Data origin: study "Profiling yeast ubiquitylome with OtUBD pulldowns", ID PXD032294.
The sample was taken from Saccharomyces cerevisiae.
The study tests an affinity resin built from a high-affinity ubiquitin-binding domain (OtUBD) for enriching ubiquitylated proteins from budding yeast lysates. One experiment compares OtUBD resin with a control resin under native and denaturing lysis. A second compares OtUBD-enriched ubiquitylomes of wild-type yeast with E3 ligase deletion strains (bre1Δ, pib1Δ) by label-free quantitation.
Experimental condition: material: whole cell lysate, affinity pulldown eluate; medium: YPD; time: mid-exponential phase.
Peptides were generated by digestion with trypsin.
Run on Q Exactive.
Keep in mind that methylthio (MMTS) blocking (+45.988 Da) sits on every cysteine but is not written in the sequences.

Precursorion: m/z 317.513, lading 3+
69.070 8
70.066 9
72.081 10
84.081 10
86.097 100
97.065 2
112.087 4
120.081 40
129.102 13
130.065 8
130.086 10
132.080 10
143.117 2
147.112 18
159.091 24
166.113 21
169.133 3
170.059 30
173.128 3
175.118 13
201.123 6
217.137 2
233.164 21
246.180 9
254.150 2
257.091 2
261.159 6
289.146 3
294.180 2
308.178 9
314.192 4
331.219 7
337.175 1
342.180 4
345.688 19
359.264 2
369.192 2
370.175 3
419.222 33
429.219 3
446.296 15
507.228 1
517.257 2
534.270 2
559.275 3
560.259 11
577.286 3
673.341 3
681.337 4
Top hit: IFLMDRR
ID confidence: 99%
Modifications: none
Matched intensity: 57%
Backbone bonds with an ion: 5 of 6
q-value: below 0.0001
Species: Saccharomyces cerevisiae
Residues whose order the peaks leave open: M4-D5
Peaks accounted for:
69.070 8 [unknown]
70.066 9 [unknown]
72.081 10 [unknown]
84.081 10 [unknown]
86.097 100 [imm L/I]
97.065 2 [unknown]
112.087 4 [imm R-17]
120.081 40 [imm F]
129.102 13 [unknown]
130.065 8 [unknown]
130.086 10 [unknown]
132.080 10 [unknown]
143.117 2 [unknown]
147.112 18 [unknown]
159.091 24 [unknown]
166.113 21 [y2^2]
169.133 3 [unknown]
170.059 30 [unknown]
173.128 3 [unknown]
175.118 13 [y1]
201.123 6 [unknown]
217.137 2 [unknown]
233.164 21 [a2]
246.180 9 [unknown]
254.150 2 [unknown]
257.091 2 [unknown]
261.159 6 [b2]
289.146 3 [y4^2]
294.180 2 [unknown]
308.178 9 [unknown]
314.192 4 [y2-17]
331.219 7 [y2]
337.175 1 [y5-17^2]
342.180 4 [unknown]
345.688 19 [y5^2]
359.264 2 [unknown]
369.192 2 [unknown]
370.175 3 [unknown]
419.222 33 [y6^2]
429.219 3 [y3-17]
446.296 15 [unknown]
507.228 1 [int(FLMD)]
517.257 2 [unknown]
534.270 2 [unknown]
559.275 3 [y4-18]
560.259 11 [y4-17]
577.286 3 [y4]
673.341 3 [y5-17]
681.337 4 [unknown]